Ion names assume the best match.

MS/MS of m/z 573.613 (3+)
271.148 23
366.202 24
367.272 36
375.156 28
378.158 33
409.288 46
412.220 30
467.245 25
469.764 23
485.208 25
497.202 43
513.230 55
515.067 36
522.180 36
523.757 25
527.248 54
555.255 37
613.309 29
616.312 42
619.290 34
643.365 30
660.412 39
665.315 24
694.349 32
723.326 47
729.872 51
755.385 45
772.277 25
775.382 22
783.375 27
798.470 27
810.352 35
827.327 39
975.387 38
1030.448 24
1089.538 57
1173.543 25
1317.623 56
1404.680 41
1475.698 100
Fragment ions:
y11 1089.54
y13 1317.62
y14 1404.68
y15 1475.70
Suggested sequence: SGVASVESASGEAFHVGK
Estimated confidence: about even, 50%

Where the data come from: Sampled organism(s): Sus scrofa domesticus. Recorded for this sample: material: wound fluid from dressing; time: 24 hours post infection (day 1); extract: endogenous peptides (30 kDa filtrate). The digestion used trypsin. These spectra were measured on timsTOF HT.